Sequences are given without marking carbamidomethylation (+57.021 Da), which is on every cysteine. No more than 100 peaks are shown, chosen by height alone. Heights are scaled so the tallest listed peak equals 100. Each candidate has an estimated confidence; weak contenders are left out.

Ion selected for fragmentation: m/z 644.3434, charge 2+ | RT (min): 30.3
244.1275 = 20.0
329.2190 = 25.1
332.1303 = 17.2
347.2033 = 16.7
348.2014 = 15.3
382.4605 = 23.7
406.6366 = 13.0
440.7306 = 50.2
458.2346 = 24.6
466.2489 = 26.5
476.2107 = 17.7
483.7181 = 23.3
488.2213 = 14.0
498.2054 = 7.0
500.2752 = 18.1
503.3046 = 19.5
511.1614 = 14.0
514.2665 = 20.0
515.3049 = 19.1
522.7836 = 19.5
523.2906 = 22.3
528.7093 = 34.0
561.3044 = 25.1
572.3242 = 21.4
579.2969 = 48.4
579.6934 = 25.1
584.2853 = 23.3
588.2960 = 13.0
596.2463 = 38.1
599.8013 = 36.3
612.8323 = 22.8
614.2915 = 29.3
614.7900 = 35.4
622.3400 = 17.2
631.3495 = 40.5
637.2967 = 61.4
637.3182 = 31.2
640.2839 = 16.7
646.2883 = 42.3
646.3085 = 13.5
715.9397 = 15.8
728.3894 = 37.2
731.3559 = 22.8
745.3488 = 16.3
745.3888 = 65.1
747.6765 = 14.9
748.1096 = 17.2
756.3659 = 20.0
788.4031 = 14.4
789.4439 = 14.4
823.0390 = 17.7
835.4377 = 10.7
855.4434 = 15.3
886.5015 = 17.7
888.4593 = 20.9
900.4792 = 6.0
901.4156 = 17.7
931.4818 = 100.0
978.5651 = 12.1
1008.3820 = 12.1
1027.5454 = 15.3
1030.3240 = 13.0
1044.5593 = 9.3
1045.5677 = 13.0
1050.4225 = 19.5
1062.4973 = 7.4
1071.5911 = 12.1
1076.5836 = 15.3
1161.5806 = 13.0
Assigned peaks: 244.1275 -> b3; 347.2033 -> y3; 466.2489 -> y8^2; 514.2665 -> y9-NH3^2; 522.7836 -> y9^2; 572.3242 -> y10^2; 631.3495 -> y6; 745.3888 -> y7; 931.4818 -> y8; 1027.5454 -> y9-NH3; 1044.5593 -> y9
Best hit: SGVLWNQGVTAR 99%
Modifications: none
Calculated mass: 1286.6731 Da
Explained intensity: 22%
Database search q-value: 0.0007
Source protein: 3-isopropylmalate dehydrogenase (leuB, Q579B1)
Protein positions: 199-210
Observed mass: 1286.672 Da
Order taken from the database: S1-G2, Q7-V9, T10-R12

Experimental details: The sample was sourced from Brucella abortus. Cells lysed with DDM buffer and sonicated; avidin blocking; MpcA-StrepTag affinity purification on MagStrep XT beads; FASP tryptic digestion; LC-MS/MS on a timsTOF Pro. Digestion protease: trypsin. Measurements were performed with timsTOF Pro as the instrument.